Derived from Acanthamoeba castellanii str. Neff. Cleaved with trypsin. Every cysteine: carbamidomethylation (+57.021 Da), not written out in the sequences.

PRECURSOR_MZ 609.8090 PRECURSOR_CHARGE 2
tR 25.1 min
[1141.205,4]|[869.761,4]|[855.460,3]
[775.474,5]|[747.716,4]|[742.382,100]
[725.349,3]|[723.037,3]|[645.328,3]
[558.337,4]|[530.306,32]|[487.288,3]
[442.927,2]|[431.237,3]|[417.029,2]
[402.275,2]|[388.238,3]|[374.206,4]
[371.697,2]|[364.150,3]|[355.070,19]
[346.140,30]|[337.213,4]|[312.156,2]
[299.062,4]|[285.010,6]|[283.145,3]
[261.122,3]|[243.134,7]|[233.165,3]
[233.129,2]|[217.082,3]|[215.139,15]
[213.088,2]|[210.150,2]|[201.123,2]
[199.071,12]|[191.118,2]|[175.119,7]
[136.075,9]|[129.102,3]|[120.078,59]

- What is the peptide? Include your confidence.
  DTFIPDVQQR [near certain]

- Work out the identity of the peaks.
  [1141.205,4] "?"|[869.761,4] "?"|[855.460,3] "y_7"
[775.474,5] "?"|[747.716,4] "?"|[742.382,100] "y_6"
[725.349,3] "y_6-NH3"|[723.037,3] "?"|[645.328,3] "y_5"
[558.337,4] "?"|[530.306,32] "y_4"|[487.288,3] "?"
[442.927,2] "?"|[431.237,3] "y_3"|[417.029,2] "?"
[402.275,2] "?"|[388.238,3] "?"|[374.206,4] "?"
[371.697,2] "y_6^2"|[364.150,3] "b_3"|[355.070,19] "?"
[346.140,30] "b_3-H2O"|[337.213,4] "?"|[312.156,2] "internal PDV"
[299.062,4] "?"|[285.010,6] "?"|[283.145,3] "?"
[261.122,3] "?"|[243.134,7] "?"|[233.165,3] "?"
[233.129,2] "?"|[217.082,3] "b_2"|[215.139,15] "?"
[213.088,2] "internal PD"|[210.150,2] "?"|[201.123,2] "?"
[199.071,12] "b_2-H2O"|[191.118,2] "?"|[175.119,7] "y_1"
[136.075,9] "?"|[129.102,3] "?"|[120.078,59] "Imm-F"

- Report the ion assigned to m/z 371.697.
  The peak at m/z 371.697 is y_6^2: the last 6 residues (PDVQQR), charge 2+.

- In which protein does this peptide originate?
  malate dehydrogenase (ACA1_152960, L8HFT9), residues 285 to 294.

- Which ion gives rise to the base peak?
  The signal at m/z 742.382 is annotated y_6: the last 6 residues (PDVQQR), charge 1+.